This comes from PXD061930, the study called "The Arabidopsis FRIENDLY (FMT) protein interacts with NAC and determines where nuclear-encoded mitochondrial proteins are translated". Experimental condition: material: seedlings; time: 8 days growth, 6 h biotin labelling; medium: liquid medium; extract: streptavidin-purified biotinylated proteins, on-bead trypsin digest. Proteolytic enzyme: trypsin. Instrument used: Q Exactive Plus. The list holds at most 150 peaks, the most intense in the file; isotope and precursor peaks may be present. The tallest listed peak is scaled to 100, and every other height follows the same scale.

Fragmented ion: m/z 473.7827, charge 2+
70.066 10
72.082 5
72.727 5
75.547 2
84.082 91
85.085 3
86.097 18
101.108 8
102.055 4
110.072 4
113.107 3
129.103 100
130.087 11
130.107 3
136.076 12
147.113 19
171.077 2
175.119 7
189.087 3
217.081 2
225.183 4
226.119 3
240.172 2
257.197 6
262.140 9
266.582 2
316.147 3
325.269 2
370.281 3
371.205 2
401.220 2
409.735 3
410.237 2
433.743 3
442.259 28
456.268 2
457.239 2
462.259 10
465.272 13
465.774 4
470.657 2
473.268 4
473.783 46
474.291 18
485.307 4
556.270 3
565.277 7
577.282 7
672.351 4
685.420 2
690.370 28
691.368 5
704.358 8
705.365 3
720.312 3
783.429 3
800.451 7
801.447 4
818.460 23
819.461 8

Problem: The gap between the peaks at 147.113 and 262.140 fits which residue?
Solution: They sit 115.027 apart, and that matches aspartate (D) (residue mass 115.027).

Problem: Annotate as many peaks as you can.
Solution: 129.103 y1-H2O, 84.082 immonium K-NH3, 473.783 precursor 2+, 690.370 y6, 818.460 y7, 147.113 y1, 86.097 immonium L/I, 465.272 precursor-NH3 2+, 130.087 y1-NH3, 462.259 y4, 262.140 y2, 819.461 y7 isotope, 101.108 a1, 800.451 b7, 577.282 y5, 257.197 b2, 691.368 y6 isotope, 465.774 precursor-NH3 2+ isotope, 672.351 y6-H2O, 485.307 b4, 801.447 b7 isotope, 130.107 y1-H2O isotope, 85.085 immonium K-NH3 isotope, 783.429 b7-NH3, 370.281 b3, 409.735 y7 2+, 240.172 b2-NH3, 685.420 b6, 401.220 y7-NH3 2+, 410.237 y7 2+ isotope

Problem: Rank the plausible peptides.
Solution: KKIDSLDK
Probability: 0.99
Also possible: none in contention

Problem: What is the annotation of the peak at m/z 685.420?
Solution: What appears at m/z 685.420 is b6, namely the first 6 residues (KKIDSL), charge 1+.

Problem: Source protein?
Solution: 1,4-alpha-glucan branching enzyme (AT9943_LOCUS18239, A0A7G2F5C1), residues 653 to 660 (shared; other genes: 2).

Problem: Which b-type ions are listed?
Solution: b2, b3, b4, b6 and b7.

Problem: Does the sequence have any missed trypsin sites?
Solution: 2: after K1 and K2.